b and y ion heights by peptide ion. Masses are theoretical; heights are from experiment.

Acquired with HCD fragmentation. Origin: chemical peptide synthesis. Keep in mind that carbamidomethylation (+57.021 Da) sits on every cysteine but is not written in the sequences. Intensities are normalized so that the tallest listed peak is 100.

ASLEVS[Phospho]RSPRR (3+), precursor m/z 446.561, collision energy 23
159.076 15 b2
175.119 6 y1
214.640 54 y3^2
401.203 7 b4
419.706 19 y6^2
469.240 44 y7^2
533.761 90 y8^2
582.282 5 b10^2
590.303 100 y9^2
633.819 57 y10^2
910.403 9 b8

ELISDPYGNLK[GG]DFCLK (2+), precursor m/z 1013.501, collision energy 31
147.113 7 y1
243.134 63 b2
260.197 6 y2
356.218 13 b3
420.228 12 y3
443.250 4 b4
558.277 9 b5
567.296 16 y4
604.808 2 y9^2
682.323 25 y5
686.340 6 y10^2
734.866 100 y11^2
792.380 11 y12^2
818.393 2 b7
835.896 14 y13^2
875.415 2 b8
883.906 2 b14^2
892.438 10 y14^2
924.461 25 y6
948.980 2 y15^2
989.457 4 b9
1037.545 15 y7
1102.542 2 b10
1151.588 11 y8
1208.609 39 y9
1371.673 12 y10
1468.725 67 y11
1583.752 10 y12
1670.784 19 y13

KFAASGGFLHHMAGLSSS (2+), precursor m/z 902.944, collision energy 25
276.171 8 b2
280.114 5 y3
347.208 7 b3
418.245 14 b4
450.219 4 y5
505.277 9 b5
521.257 16 y6
562.298 5 b6
642.819 18 b12^2
652.297 10 y7
678.338 39 b13^2
706.848 33 b14^2
763.390 100 b15^2
765.362 23 y16^2
766.388 8 b8
789.356 36 y8
806.906 67 b16^2
838.896 29 y17^2
850.422 54 b17^2
879.472 18 b9
926.415 15 y9
1016.531 26 b10
1153.590 18 b11
1243.589 5 y12
1284.631 9 b12
1300.610 10 y13
1355.668 7 b13
1387.642 6 y14

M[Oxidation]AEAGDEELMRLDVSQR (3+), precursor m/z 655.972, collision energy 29
175.119 10 y1
219.080 33 b2
348.122 19 b3
359.198 7 y6^2
390.210 3 y3
419.159 4 b4
437.249 3 y7^2
489.278 15 y4
502.769 3 y8^2
559.311 9 y9^2
604.305 3 y5
623.832 16 y10^2
688.354 30 y11^2
717.389 1 y6
745.867 10 y12^2
774.378 76 y13^2
809.896 100 y14^2
874.418 79 y15^2
909.936 30 y16^2

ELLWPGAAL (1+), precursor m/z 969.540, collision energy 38
132.102 6 y1
203.139 15 y2
243.134 100 b2
274.176 5 y3
331.198 4 y4
356.218 13 b3
428.250 60 y5
542.297 5 b4
614.330 3 y6
639.350 1 b5